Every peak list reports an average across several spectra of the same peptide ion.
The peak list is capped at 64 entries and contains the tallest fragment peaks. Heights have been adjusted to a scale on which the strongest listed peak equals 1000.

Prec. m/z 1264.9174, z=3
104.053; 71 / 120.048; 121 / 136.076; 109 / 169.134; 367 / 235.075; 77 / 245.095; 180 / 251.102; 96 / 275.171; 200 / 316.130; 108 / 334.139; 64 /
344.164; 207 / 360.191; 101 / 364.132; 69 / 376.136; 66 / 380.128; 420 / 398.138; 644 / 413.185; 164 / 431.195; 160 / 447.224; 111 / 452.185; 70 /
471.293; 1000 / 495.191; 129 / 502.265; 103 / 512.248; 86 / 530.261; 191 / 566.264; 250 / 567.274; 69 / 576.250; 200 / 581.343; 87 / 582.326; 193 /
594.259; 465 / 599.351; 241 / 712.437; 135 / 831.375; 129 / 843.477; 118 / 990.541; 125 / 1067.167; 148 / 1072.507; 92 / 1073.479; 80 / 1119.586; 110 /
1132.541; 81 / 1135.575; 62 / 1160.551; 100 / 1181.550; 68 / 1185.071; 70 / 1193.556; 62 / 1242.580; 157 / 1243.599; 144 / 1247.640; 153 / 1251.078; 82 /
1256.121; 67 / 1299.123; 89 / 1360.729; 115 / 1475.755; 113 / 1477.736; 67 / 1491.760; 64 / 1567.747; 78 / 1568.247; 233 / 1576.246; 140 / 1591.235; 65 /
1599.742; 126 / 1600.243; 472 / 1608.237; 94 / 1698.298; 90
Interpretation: YSM[Oxidation]PVPMM[Oxidation]NIIN[Deamidated]GGEHADNNVDIQEFMIQPVGAK
Chance of being right: 0.55
Other possibilities: YSM[Oxidation]PVPM[Oxidation]MNIIN[Deamidated]GGEHADNNVDIQEFMIQPVGAK (0.35)
Protein match: Enolase (eno, P0A6P9)
Position in protein: 144-177
Assigned peaks, taking the likeliest candidate: 104.053 -> imm(M), 136.076 -> imm(Y), 235.075 -> int. SM[Oxidation], 245.095 -> int. M[Oxidation]P, 251.102 -> b2, 275.171 -> y3, 334.139 -> b3-CH4SO, 344.164 -> int. M[Oxidation]PV, 376.136 -> int. PMM[Oxidation], 380.128 -> b3-H2O, 398.138 -> b3, 431.195 -> b4-CH4SO, 471.293 -> y5, 495.191 -> b4, 530.261 -> b5-CH4SO, 566.264 -> a5, 567.274 -> a5 isotope, 576.250 -> b5-H2O, 582.326 -> y6-NH3, 594.259 -> b5, 599.351 -> y6, 712.437 -> y7, 843.477 -> y8, 990.541 -> y9, 1119.586 -> y10, 1132.541 -> y31³⁺, 1181.550 -> y32³⁺, 1185.071 -> y22²⁺, 1242.580 -> y23²⁺, 1243.599 -> p-CH4SO³⁺, 1247.640 -> y11, 1299.123 -> y24²⁺, 1360.729 -> y12, 1475.755 -> y13, 1568.247 -> y29-CH4SO²⁺, 1591.235 -> y29-H2O²⁺, 1600.243 -> y29²⁺, 1698.298 -> y31²⁺

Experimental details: Sample from Escherichia coli. These are HCD spectra.